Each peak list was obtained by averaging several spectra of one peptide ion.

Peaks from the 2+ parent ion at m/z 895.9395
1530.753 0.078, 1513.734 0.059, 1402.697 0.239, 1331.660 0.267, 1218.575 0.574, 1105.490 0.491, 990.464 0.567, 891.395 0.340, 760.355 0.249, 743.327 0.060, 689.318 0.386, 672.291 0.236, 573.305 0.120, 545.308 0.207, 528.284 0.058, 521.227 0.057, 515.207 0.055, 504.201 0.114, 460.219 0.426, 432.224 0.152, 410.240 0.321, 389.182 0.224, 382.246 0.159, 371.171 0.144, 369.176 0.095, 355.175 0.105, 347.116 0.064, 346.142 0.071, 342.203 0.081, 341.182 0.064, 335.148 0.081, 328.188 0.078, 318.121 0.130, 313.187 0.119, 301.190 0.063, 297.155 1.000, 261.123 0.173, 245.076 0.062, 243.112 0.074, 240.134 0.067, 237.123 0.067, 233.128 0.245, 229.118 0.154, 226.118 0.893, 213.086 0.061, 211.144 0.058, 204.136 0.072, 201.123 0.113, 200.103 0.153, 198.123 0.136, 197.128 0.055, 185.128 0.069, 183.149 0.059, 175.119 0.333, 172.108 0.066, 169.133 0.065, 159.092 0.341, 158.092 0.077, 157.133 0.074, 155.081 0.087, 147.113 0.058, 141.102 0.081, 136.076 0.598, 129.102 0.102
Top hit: YPQAIIDVMAPAWC(cam)R
Confidence: very strong
Competing matches: none found
Modifications: carbamidomethylation on C14 | Molecular formula: C81H123N21O21S2 | Calculated mass: 1789.8644 Da | Cleavages seen: 12 of 14 | Protein match: Lipopolysaccharide heptosyltransferase 2 (waaF, P37692) | Residues: 28-42 | Taxon: Escherichia coli
Fragment ions:
136.08,immonium Y
157.13,internal-AI-CO
158.09,y1-NH3
159.09,immonium W
172.11,internal-QA-CO
175.12,y1
185.13,internal-AI
198.12,internal-PQ-CO
200.10,internal-QA
201.12,internal-ID-CO
226.12,internal-PQ
229.12,internal-ID
233.13,a2
240.13,internal-APA
243.11,b2-H2O
261.12,b2
297.16,internal-PQA
313.19,internal-QAI
318.12,y2-NH3
328.19,internal-IDV
335.15,y2
342.20,internal-IID
346.14,internal-DVM
347.12,internal-WC(cam)
355.18,internal-PAW
371.17,b3-H2O
389.18,b3
410.24,internal-PQAI
432.22,a4
460.22,b4
504.20,y3-NH3
515.21,internal-PAWC(cam)
521.23,y3
545.31,a5
573.31,b5
672.29,y5-NH3
689.32,y5
743.33,y6-NH3
760.36,y6
891.40,y7
990.46,y8
1105.49,y9
1218.58,y10
1331.66,y11
1402.70,y12
1513.73,y13-NH3
1530.75,y13

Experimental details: Sample: Escherichia coli. The peptide ions were fragmented by HCD.